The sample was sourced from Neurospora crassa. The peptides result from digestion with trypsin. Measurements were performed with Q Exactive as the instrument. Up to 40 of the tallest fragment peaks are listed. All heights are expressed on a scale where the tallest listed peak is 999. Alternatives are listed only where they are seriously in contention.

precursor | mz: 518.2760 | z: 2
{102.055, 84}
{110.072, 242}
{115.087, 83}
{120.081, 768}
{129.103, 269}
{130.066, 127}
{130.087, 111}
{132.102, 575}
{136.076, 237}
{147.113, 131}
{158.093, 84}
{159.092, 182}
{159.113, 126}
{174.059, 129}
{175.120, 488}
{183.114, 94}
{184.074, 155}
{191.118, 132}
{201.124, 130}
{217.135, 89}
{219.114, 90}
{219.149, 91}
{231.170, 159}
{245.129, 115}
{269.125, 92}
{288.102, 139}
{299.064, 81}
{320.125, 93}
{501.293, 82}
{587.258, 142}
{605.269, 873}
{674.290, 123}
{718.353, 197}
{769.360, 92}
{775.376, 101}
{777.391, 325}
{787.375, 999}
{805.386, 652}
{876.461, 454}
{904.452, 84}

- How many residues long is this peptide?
  Peptide length = 9 residues.

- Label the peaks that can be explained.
  102.06	a1
120.08	imm F
132.10	y1
183.11	int(LS-H2O)
201.12	int(LS)
231.17	y2
269.13	b2-NH3
320.13	int(FGD)
587.26	b5-H2O
605.27	b5
718.35	b6
777.39	a7
787.38	b7-H2O
805.39	b7
876.46	a8
904.45	b8

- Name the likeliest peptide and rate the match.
  ERFGDLSVL
Confidence in the match: 0.99

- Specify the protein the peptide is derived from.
  ATP synthase subunit d, mitochondrial (atp7, Q7SI16), residues 165 to 173.